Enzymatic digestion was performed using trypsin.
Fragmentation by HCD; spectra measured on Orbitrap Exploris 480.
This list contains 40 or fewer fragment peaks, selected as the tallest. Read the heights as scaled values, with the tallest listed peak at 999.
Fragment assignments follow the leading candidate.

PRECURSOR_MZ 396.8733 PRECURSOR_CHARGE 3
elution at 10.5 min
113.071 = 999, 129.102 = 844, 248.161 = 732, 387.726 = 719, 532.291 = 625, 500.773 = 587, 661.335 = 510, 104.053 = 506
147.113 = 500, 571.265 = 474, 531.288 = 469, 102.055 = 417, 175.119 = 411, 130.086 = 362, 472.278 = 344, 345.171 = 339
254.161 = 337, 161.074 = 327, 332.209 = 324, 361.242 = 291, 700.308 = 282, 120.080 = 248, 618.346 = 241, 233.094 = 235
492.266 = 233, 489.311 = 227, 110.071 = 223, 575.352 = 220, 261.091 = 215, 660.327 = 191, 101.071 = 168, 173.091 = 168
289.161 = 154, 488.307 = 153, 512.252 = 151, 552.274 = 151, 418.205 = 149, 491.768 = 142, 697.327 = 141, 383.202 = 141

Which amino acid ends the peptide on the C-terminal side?
That is lysine (K).

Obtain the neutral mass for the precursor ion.
The m/z less the proton mass (1.00728), all multiplied by 3, is 1187.598 Da.

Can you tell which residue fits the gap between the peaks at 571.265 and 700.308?
A gap of 129.043 fits glutamate (E), residue mass 129.043.

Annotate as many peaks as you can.
y1 +K 147.113 | y2 +T 248.161 | y3 +I 361.242 | y5 +EQ 618.346 | y8++ +RPE 500.773 | b3 +GMR 345.171 | b3++ 173.091 | b5 +PE 571.265 | b6 +E 700.308 | y1-H2O 129.102 | y1-NH3 130.086 | y4-NH3 472.278 | y8-H2O++ 491.768 | y8-NH3++ 492.266 | a2 161.074 | int(RP) 254.161 | int(RPE) 383.202 | Q immonium 101.071 | E immonium 102.055 | M immonium 104.053

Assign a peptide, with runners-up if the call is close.
GMRPEEQITK
Match confidence: very high, 99%